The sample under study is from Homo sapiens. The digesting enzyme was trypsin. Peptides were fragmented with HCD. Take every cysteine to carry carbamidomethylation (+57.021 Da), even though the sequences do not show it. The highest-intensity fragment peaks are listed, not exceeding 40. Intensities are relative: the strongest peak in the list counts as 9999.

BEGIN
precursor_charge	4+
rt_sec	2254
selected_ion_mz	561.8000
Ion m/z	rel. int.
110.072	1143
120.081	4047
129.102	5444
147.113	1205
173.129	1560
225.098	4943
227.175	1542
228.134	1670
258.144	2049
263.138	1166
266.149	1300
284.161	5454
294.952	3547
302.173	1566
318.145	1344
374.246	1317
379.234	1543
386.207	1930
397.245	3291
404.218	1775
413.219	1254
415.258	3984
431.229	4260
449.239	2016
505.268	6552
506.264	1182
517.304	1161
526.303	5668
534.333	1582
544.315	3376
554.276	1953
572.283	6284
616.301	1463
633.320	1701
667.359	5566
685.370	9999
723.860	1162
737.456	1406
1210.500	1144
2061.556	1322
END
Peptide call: SHSIFLINVKQENTQTEQK [0.90]
Mods: none
Elemental formula: C97H158N28O33
Mass error: +7.2 ppm
Intensity explained: 56%
Bonds covered: 8 of 18
Protein match: Kinesin-1 heavy chain (KIF5B, P33176)
Precursor neutral mass: 2243.171 Da
Stretches of unproven order: S1-H2, S3-F5, N8-T14, E17-Q18
Ions assigned:
| m/z | ion |
|---|---|
| 110.07 | imm H |
| 120.08 | imm F |
| 129.10 | y1-H2O |
| 147.11 | y1 |
| 225.10 | b2 |
| 227.18 | internal LI |
| 228.13 | internal IN |
| 258.14 | y2-NH3 |
| 374.25 | internal IFL |
| 386.21 | y3-H2O |
| 404.22 | y3 |
| 505.27 | y4 |
| 554.28 | b5-H2O |
| 572.28 | b5 |
| 616.30 | y5-NH3 |
| 633.32 | y5 |
| 667.36 | b6-H2O |
| 685.37 | b6 |
| 723.86 | y12(2+) |